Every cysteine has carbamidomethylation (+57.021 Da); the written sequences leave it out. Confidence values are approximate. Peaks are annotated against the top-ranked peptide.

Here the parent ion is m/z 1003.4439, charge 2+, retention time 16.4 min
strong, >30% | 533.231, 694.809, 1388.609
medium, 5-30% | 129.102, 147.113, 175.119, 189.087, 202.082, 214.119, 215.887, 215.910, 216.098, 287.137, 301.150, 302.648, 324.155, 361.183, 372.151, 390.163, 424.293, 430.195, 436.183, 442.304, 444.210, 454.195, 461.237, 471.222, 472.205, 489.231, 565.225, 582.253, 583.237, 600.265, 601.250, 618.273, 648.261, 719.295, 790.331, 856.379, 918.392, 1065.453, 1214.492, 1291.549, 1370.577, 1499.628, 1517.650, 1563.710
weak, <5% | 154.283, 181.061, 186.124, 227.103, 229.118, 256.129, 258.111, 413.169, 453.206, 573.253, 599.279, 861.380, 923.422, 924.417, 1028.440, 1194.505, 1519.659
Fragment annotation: 175.119 is y1 +R, 361.183 is y3 +AD, 533.231 is y5 +GD, 648.261 is y6 +D, 719.295 is y7 +A, 790.331 is y8 +A, 918.392 is y10 +GA, 1065.453 is y11 +F, 1194.505 is y12 +E, 1291.549 is y13 +P, 1388.609 is y14 +P, 694.809 is y14 2+, 1517.650 is y15 +E, 189.087 is b2 +ST, 390.163 is b4 +SN, 489.231 is b5 +V, 618.273 is b6 +E, 1499.628 is y15-H2O, 258.111 is b3-H2O, 372.151 is b4-H2O, 471.222 is b5-H2O, 472.205 is b5-NH3, 600.265 is b6-H2O, 601.250 is b6-NH3, 461.237 is a5, 186.124 is int(NV-CO), 202.082 is int(SN), 214.119 is int(NV), 227.103 is int(EP), 229.118 is int(VE), 301.150 is int(SNV), 324.155 is int(EPP), 430.195 is int(SNVE), 599.279 is int(PPEFGA)
Proposed peptide: STSNVEPPEFGAAADGDADR
Confidence: 99%
Mods: none
Formula: C82H124N24O35
Calculated mass: 2004.8661 Da
Intensity explained: 69%
From protein: phosphoglucomutase (alpha-D-glucose-1,6-bisphosphate-dependent) (LOC100841901, A0A0Q3JNU4)
Location: 351-370
Precursor neutral mass: 2004.873 Da

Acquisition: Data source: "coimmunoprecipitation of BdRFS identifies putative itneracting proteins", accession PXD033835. The sample comes from Brachypodium distachyon. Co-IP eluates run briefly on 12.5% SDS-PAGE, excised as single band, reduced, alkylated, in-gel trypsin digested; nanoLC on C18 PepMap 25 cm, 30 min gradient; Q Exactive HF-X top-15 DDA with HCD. For digestion, trypsin was used. Which fragmentation method? HCD.